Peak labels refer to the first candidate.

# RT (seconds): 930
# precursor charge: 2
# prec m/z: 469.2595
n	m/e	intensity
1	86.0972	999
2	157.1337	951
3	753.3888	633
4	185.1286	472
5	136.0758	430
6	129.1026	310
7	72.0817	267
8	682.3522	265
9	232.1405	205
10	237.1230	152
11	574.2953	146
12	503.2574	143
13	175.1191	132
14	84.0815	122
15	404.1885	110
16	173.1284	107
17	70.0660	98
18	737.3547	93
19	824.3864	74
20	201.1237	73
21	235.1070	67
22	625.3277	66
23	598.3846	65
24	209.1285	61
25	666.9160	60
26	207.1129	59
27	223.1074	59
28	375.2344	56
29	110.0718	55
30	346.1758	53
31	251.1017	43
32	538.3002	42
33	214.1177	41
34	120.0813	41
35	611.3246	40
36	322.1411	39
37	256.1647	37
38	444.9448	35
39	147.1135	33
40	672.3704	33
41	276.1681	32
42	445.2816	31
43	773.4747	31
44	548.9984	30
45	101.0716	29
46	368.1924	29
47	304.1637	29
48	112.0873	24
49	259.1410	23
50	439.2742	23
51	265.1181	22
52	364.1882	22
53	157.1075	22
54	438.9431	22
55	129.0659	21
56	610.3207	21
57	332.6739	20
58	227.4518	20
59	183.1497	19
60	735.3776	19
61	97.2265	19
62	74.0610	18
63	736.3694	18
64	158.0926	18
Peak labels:
175.1191 y(1)+
276.1681 y(2)+
375.2344 y(3)+
538.3002 y(4)+
625.3277 y(5)+
682.3522 y(6)+
753.3888 y(7)+
185.1286 b(2)+
256.1647 b(3)+
157.1075 y(1)-H2O+
158.0926 y(1)-NH3+
259.1410 y(2)-NH3+
304.1637 y(5)-H2O++
332.6739 y(6)-H2O++
735.3776 y(7)-H2O+
736.3694 y(7)-NH3+
368.1924 y(7)-H2O++
157.1337 a(2)+
101.0716 internal AG-CO
129.0659 internal AG
223.1074 internal SY-CO
251.1017 internal SY
72.0817 Imm-V
74.0610 Imm-T
86.0972 Imm-L/I
112.0873 Imm-R-NH3
136.0758 Imm-Y
Best match: ALAGSYVTR - 0.99
Chemical formula: C41H68N12O13
Precursor error: +1.7 ppm
Bond coverage: 7 of 8
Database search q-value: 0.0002
Source protein: TonB-dependent receptor (MXAN_7331, Q1CVX9)
Position in protein: 348-356
Protein's organism: Myxococcus xanthus
Stretches of unproven order: A1-L2
Apparently also in the isolation window: LSYAVGDGR [z=2] - b(2)+ 201.1237, y(2)+ 232.1405, b(3)+ 364.1882, y(4)+ 404.1885, y(5)+ 503.2574, y(6)+ 574.2953, y(7)+ 737.3547, y(8)+ 824.3864

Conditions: Source organism: Myxococcus xanthus DK 1622. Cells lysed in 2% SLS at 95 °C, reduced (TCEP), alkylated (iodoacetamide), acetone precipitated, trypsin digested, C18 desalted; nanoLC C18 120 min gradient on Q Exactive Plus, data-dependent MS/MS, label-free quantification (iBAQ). Proteolysis: trypsin.